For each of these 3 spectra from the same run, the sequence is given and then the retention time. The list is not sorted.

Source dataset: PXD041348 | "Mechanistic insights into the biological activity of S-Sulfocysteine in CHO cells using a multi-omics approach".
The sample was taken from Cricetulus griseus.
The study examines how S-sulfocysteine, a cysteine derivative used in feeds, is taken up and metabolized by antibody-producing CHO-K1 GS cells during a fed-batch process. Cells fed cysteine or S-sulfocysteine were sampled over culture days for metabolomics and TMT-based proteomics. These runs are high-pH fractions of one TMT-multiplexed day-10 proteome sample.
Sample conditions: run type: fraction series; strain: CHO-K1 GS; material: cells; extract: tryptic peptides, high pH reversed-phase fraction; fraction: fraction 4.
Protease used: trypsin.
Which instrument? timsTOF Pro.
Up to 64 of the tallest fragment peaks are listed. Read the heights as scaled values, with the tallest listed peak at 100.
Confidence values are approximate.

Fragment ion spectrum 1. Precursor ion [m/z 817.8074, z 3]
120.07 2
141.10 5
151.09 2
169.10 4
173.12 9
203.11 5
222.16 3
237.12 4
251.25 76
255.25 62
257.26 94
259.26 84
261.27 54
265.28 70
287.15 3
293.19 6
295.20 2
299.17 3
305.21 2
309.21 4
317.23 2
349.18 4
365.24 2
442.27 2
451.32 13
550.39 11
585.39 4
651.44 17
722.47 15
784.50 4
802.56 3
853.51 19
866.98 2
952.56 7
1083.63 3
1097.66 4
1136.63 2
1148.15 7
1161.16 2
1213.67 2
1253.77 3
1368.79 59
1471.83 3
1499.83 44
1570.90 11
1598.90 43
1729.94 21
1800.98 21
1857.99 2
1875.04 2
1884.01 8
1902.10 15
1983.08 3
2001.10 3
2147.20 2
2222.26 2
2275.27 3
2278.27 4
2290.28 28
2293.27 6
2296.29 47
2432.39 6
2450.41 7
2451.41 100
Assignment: (tmtpro)-LNRLPAAGVGDMVMATVK(tmtpro)
Confidence: 0.99
Identified fragments:
ion	m/z
tag ion	305.21
y1	451.32
y2	550.39
y3	651.44
y4	722.47
b4-NH3	784.50
y5	853.51
y7	1083.63
b8	1097.66
b10	1253.77
b11	1368.79
a12	1471.83
b12	1499.83
a13	1570.90
b13	1598.90
b14	1729.94
b15	1800.98
b16-H2O	1884.01
b17-H2O	1983.08
b17	2001.10
precursor	2451.41
tR = 136.5 min

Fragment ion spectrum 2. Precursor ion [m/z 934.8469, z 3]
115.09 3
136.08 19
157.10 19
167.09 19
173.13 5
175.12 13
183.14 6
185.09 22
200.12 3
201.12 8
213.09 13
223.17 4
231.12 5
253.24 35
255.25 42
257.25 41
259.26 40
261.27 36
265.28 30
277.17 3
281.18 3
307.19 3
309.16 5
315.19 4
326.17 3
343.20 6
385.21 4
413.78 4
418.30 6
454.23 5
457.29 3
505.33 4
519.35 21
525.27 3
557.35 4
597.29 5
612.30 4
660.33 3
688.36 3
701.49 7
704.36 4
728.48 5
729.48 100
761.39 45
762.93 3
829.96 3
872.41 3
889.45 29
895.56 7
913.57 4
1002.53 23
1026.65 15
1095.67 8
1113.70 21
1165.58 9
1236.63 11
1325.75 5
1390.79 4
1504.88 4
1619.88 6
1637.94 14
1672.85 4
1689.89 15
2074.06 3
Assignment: (tmtpro)-LTPIPSISPDLQAYLQGNTQVSR
Confidence: 0.99
Identified fragments:
ion	m/z
imm(Y)	136.08
internal PS-CO	157.10
y1	175.12
internal PS	185.09
internal PD	213.09
internal PDL	326.17
y3-H2O	343.20
internal PSIS	385.21
b1	418.30
internal PDLQ	454.23
b2	519.35
internal PDLQA	525.27
a4	701.49
y6	704.36
b4	729.48
y7	761.39
y8-NH3	872.41
y8	889.45
b6-H2O	895.56
b6	913.57
y9	1002.53
b7	1026.65
b8-H2O	1095.67
b8	1113.70
y10	1165.58
y11	1236.63
b10	1325.75
b13	1637.94
y15-NH3	1672.85
y15	1689.89
y19	2074.06
tR = 160.2 min

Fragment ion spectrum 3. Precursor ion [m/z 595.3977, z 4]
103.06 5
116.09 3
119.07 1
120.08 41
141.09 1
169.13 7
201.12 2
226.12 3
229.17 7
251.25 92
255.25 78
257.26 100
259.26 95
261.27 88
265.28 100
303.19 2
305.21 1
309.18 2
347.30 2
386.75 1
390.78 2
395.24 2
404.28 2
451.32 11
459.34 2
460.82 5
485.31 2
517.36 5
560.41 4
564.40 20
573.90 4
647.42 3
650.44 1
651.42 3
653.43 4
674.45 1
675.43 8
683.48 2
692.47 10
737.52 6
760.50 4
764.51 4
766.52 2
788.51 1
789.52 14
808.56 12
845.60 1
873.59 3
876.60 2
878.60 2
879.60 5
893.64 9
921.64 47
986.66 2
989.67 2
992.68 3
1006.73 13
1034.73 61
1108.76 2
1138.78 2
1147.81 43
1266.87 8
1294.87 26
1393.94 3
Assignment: (tmtpro)-K(tmtpro)AIIIFVPVPQLK(tmtpro)
Confidence: 0.99
Identified fragments:
ion	m/z
imm(F)	120.08
tag ion	305.21
y4-NH3 2+	386.75
y1	451.32
y2	564.40
y3-H2O	674.45
y3-NH3	675.43
y3	692.47
b1	737.52
y4	789.52
b2	808.56
a3	893.64
b3	921.64
a4	1006.73
b4	1034.73
b5	1147.81
b6	1294.87
b7	1393.94
tR = 155.3 min